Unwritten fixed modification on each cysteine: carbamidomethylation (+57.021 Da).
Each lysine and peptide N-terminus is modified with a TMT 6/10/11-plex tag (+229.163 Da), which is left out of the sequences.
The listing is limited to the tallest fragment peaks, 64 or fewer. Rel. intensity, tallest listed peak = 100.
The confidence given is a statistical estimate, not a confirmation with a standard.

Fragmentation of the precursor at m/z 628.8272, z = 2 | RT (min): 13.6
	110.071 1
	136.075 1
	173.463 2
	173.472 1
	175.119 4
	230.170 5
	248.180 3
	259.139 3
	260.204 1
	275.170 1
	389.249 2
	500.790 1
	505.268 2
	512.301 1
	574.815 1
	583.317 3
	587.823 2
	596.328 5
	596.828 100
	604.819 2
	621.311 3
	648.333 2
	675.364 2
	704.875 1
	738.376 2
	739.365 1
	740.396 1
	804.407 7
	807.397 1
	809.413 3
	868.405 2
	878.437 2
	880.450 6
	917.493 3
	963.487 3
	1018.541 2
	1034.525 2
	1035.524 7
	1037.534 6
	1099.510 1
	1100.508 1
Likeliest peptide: M[+15.9949]AAGYELTR
Confidence: 90%
Alternatives: none
Chemical formula: C51[13C]4H90N13[15N]O17S; Precursor mass error: -2.8 ppm; Cleavages seen: 6 of 8; Source protein: Letm1 RBD domain-containing protein (CTHT_0073430, G0SHU7); Protein's organism: Chaetomium thermophilum; Order taken from the database: G4-Y5, L7-T8
What each peak is: {"parent-CH4SO++": 596.828, "b6-CH4SO": 804.407, "y8": 880.450, "tag ion": 230.170, "y1": 175.119, "b7-H2O": 963.487, "y2-NH3": 259.139, "b7-CH4SO": 917.493, "y7": 809.413, "b6": 868.405, "y3": 389.249, "b5-CH4SO": 675.364, "b8-CH4SO": 1018.541, "y6": 738.376, "imm Y": 136.075, "b4-CH4SO": 512.301, "b5": 739.365}

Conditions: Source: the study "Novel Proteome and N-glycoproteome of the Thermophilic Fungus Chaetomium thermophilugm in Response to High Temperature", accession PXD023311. This one is from Thermochaetoides thermophila. Conditions of this sample: strain: CGMCC 3.17990; material: mycelium; medium: CCM medium; time: 3 days growth; temperature: 30, 50 and 55 °C mixed in one TMT set; fraction: 17. Enzyme used for proteolysis: trypsin. Which instrument and fragmentation? Q Exactive Plus and HCD.